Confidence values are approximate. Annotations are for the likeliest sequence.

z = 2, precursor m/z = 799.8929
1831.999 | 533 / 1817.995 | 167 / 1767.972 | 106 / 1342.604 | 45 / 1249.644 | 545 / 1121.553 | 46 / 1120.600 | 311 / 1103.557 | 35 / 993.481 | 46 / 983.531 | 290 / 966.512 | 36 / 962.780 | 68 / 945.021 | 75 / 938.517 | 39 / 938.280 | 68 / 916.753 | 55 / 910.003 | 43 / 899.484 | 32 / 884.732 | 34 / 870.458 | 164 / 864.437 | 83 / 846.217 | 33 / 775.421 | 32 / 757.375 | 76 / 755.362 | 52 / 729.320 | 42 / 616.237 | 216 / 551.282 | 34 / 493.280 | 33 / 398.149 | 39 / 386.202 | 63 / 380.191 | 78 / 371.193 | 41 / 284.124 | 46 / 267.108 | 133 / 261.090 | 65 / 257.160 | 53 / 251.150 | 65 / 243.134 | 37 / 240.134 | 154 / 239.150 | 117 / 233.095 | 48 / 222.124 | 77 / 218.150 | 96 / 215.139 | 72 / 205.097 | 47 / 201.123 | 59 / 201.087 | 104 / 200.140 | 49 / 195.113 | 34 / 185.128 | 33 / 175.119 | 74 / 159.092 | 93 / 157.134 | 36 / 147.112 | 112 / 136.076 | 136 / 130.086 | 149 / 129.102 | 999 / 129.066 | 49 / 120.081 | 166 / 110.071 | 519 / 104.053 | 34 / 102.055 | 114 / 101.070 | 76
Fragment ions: y5 616.237, y6 729.320, y11 1342.604, b2 257.160, b3 386.202, b6 757.375, b7 870.458, b8 983.531, b9 1120.600, b10 1249.644, b12 2+ 755.362, y2-H2O 201.087, b2-H2O 239.150, b2-NH3 240.134, b8-NH3 966.512, b9-NH3 1103.557, QEL internal 371.193, LHE internal 380.191, HEM internal 398.149, imm(Q) 101.070, imm(E) 102.055, imm(M) 104.053, imm(H) 110.071
Possible identities:
#1 KQELEEILHEMEA (firm, 99%)
PTMs: none; Chemical formula: C68H111N17O25S; Monoisotopic mass: 1597.7658 Da; Error: +3.4 ppm; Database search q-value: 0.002

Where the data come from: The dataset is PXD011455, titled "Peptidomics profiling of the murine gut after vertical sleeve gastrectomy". The sample was sourced from Mus musculus. Sample conditions: extract: 80% acetonitrile supernatant, HLB solid phase extraction, reduced and alkylated peptides. There was no protease digestion in this experiment. MS instrument: Q Exactive.